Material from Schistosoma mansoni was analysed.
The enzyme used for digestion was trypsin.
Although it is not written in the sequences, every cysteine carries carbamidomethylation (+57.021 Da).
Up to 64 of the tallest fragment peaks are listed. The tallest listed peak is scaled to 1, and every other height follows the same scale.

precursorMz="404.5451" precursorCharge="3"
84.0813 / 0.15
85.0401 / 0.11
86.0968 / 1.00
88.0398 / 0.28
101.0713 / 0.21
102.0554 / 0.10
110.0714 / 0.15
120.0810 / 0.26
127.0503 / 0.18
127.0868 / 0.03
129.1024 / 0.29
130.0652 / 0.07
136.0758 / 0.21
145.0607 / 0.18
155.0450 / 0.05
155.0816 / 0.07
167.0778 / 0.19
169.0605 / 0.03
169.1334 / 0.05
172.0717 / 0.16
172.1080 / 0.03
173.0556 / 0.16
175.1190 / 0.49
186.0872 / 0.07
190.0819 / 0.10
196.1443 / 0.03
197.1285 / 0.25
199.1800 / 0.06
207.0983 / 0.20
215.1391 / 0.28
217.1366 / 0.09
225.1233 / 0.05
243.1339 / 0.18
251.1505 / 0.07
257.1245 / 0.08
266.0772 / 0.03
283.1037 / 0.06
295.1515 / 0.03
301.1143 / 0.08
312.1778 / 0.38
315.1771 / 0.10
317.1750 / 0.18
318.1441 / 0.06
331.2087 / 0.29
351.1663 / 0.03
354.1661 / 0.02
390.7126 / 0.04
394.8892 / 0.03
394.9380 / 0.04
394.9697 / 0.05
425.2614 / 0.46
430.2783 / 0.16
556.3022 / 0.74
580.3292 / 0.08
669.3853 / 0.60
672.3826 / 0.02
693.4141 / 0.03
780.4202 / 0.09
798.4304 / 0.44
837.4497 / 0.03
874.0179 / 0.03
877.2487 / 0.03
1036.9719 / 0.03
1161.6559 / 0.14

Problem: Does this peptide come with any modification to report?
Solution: No modifications to list.

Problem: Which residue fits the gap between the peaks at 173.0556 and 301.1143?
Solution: The gap equals 128.0587 and corresponds to glutamine (Q), which has a residue mass of 128.0586.

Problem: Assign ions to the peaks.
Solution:
imm. L/I 86.10
a1 88.04
imm. Q 101.07
imm. E 102.06
imm. H 110.07
a2 145.06
b2-H2O 155.05
b2 173.06
y1 175.12
GQ internal 186.09
IE-CO internal 215.14
IE-H2O internal 225.12
IE internal 243.13
LH internal 251.15
b3-H2O 283.10
y2-NH3 295.15
b3 301.11
y2 312.18
y6-H2O²⁺ 390.71
y3 425.26
y4 556.30
y5 669.39
y6-H2O 780.42
y6 798.43

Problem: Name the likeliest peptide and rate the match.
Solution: DGQIELMLHR - highly likely, 90%; or DGQLELMLHR - less likely, 5%